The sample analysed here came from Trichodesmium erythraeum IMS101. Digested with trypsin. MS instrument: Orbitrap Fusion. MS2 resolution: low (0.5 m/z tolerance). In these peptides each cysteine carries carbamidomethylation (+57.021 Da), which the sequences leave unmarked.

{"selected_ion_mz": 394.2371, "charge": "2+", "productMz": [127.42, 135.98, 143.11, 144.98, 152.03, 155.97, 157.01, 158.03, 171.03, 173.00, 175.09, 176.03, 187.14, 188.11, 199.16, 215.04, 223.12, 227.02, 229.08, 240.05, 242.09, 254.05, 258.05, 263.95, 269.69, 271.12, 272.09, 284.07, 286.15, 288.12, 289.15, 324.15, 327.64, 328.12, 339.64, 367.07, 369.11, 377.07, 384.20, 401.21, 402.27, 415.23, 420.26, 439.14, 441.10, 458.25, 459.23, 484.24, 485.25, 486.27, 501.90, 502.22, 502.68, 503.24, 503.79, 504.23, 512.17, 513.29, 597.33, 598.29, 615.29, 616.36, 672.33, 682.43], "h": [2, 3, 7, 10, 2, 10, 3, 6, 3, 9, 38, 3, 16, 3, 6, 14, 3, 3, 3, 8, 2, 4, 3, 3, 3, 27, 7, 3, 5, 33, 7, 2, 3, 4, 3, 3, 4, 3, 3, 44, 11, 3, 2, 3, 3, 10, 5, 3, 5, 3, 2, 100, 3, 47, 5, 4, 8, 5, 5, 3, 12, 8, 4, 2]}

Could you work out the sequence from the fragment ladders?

Precursor m/z 394.2371, charge 2+, neutral mass 786.460 Da.

Starting from water plus a proton (19.018), the y series reads from the C-terminus:
y1 175.09: +156.07 = R
y2 288.12: +113.03 = L/I
y3 401.21: +113.09 = L/I
y4 502.22: +101.01 = T
y5 615.29: +113.07 = L/I
y6 672.33: +57.04 = G
Gap between the last y ion and the whole peptide (MH+): 115.14 = D

b-ion series, N-terminus onward, starting at 1.007 (a proton):
b2 173.00: +171.99 = possibly A + T, or D + G
b3 286.15: +113.15 = L/I

Peptide: DGLTIIR | calculated mass: 786.460 Da. The masses do not tell L from I, so that choice is not read from the ladders.

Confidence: near certain, 99%
Explained peaks: {"y1": 175.09, "y2": 288.12, "y3": 401.21, "y4": 502.22, "y5": 615.29, "y6": 672.33, "b2": 173.00, "b3": 286.15, "y1-NH3": 158.03, "y2-NH3": 271.12, "y3-NH3": 384.20, "y4-H2O": 484.24, "y4-NH3": 485.25, "y5-H2O": 597.33, "b2-NH3": 155.97, "b4-H2O": 369.11, "a2": 144.98, "a3": 258.05, "y3 M+1": 402.27}